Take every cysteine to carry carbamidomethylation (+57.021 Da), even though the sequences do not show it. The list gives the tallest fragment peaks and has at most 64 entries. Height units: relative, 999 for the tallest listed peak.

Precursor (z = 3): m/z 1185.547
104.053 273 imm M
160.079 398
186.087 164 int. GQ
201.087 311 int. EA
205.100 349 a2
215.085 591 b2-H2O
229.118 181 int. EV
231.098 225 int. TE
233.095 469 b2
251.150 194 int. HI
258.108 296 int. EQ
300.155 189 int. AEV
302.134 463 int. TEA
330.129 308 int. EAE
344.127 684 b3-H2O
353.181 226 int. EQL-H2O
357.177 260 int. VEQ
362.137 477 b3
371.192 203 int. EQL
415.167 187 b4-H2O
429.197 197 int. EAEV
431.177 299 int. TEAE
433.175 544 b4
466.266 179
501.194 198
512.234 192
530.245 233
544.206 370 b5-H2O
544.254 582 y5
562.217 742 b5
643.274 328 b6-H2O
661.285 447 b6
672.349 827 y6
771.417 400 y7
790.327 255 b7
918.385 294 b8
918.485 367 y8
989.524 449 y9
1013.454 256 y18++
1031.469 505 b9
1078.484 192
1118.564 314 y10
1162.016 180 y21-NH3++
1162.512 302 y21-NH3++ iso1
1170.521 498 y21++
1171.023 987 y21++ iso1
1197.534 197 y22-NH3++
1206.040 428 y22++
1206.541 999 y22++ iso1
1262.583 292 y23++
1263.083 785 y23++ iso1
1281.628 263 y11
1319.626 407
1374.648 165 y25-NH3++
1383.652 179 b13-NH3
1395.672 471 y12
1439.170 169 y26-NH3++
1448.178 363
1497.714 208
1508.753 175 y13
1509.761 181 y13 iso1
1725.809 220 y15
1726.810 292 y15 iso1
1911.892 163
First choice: MTEAEVEQLLAGQEDANGCINYEAFVKHIMSG (99%)
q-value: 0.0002; From protein: Myosin light chain 4 (MYL4, P12829)

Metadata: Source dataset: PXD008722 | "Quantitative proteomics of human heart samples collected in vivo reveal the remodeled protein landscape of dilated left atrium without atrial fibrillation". Species sampled: Homo sapiens. The sample: material: right atrium biopsy; clinical group: mitral valve regurgitation; fraction: 4. Enzymatic digestion was performed using trypsin. Fragment spectra were generated by HCD and measured on Q Exactive.